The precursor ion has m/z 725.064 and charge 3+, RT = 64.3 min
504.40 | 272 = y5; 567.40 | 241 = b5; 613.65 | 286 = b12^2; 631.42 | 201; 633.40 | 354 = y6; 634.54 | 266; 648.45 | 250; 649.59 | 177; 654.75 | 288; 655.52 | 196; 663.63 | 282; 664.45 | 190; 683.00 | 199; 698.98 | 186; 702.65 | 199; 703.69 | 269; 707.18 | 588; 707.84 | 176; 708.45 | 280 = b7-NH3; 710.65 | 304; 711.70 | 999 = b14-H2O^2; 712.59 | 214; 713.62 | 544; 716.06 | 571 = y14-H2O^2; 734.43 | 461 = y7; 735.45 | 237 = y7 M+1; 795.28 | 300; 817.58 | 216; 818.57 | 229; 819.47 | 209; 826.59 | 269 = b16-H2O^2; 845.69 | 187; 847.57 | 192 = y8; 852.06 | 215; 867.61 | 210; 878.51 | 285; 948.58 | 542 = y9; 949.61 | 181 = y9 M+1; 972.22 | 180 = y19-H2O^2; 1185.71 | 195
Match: LVLQIGTNTEGVTLTEAQSAK (confidence 90%)
Theoretical neutral mass: 2172.1638 Da
Explained intensity: 44%
Bonds covered: 6 of 20
Measured neutral mass: 2172.170 Da

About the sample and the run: Taxonomy: Clostridioides difficile 050-P50-2011. Sample conditions: material: cells (cytoplasmic proteome); genotype: wild type; treatment: high iron; dose: 15 µM iron; time: exponential growth phase; medium: Clostridium difficile minimal medium (CDMM). Proteolysis: trypsin. Spectra were recorded on LTQ Orbitrap Elite using CID fragmentation. Fragment tolerance: 0.5 m/z.